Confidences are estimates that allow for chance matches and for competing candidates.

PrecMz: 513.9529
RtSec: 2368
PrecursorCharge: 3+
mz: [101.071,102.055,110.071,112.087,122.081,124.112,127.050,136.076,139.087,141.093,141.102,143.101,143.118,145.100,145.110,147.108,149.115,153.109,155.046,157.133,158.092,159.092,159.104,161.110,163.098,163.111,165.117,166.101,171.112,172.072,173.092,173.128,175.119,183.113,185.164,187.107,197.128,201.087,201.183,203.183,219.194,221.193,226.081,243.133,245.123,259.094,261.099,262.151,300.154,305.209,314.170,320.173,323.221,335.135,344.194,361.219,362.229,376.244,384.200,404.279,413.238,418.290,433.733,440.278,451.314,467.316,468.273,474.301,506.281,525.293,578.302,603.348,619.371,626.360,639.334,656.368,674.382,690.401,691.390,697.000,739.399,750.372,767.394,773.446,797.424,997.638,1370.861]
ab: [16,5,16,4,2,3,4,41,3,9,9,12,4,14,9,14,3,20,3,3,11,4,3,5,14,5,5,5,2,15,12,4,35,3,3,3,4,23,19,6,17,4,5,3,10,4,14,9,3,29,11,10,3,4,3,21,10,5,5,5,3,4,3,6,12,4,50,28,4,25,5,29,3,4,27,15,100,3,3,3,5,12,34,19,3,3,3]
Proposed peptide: (itraq8)-YGNQVAELVSR
Estimated probability: 99%
Monoisotopic mass: 1538.8360 Da
Error: +0.6 ppm
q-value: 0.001
Neutral mass: 1538.837 Da
Residues whose order the peaks leave open: none
Fragment annotation: 101.071 imm(Q) | 102.055 imm(E) | 112.087 imm(R-NH3) | 136.076 imm(Y) | 143.118 internal VA-CO | 158.092 y1-NH3 | 171.112 internal VA | 172.072 internal GN | 173.092 internal AE-CO | 175.119 y1 | 187.107 internal VS | 201.087 internal AE | 243.133 internal EL | 245.123 y2-NH3 | 262.151 y2 | 300.154 internal VAE | 305.209 cleaved tag | 314.170 internal AEL | 344.194 y3-NH3 | 361.219 y3 | 413.238 internal VAEL | 440.278 a1 | 468.273 b1 | 474.301 y4 | 525.293 b2 | 603.348 y5 | 639.334 b3 | 656.368 y6-H2O | 674.382 y6 | 739.399 a4 | 750.372 b4-NH3 | 767.394 b4 | 773.446 y7

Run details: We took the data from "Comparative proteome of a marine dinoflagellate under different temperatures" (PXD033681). Organism(s): Prorocentrum donghaiense. Experimental condition: material: cells; medium: K medium in filtered seawater (30 psu); itraq mix: 19, 22, 25 and 28 °C, two biological replicates each. The digestion used trypsin. The instrument in this experiment was Q Exactive; ions were fragmented by HCD.